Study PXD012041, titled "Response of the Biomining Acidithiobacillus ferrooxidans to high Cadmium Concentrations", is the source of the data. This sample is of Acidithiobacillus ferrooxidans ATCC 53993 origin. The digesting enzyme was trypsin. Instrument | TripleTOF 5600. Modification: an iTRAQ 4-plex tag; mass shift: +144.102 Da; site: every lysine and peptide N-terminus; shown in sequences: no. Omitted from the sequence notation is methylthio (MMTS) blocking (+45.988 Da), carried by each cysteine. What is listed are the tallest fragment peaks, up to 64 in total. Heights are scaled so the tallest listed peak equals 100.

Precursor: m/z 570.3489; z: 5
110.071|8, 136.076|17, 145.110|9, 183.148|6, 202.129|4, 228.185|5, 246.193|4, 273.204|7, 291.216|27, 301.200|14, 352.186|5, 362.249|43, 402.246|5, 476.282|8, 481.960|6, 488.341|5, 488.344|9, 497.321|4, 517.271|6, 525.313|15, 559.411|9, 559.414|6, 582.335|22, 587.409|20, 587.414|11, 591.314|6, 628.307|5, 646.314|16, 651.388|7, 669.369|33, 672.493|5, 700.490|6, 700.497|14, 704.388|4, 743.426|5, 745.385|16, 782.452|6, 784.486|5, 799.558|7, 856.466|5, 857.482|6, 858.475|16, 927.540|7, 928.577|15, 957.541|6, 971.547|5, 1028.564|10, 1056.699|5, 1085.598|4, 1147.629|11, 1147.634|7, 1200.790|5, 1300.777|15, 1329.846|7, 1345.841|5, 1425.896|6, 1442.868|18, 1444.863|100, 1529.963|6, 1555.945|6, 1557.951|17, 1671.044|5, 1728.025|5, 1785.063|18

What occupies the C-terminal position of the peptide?
Lysine, symbol K.

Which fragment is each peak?
291.22 y1, 362.25 y2, 525.31 y3, 582.34 y4, 669.37 y5, 782.45 y6, 488.34 b2, 587.41 b3, 700.50 b4, 799.56 b5, 1200.79 b7, 1329.85 b8, 1444.86 b9, 1557.95 b10, 1671.04 b11, 1785.06 b13, 928.58 b14++, 273.20 y1-H2O, 559.41 a3, 1529.96 a10, 402.25 internal-EK, 517.27 internal-KED, 646.31 internal-EKED, 136.08 imm Y, 145.11 whole tag

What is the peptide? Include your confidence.
1. KAVIVEKEDILGGAPIISGYAK 0.99

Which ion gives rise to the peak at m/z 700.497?
The annotation at m/z 700.497 is b4, which stands for the first 4 residues (KAVI), charge 1+.

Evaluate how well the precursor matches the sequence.
Since the calculated m/z is 570.3466, the error works out to +4.0 ppm.

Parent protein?
CoB--CoM heterodisulfide reductase iron-sulfur subunit A family protein (DN052_09120, A0A2W1KMS7), residues 29 to 50.

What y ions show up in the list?
y1, y2, y3, y4, y5 and y6.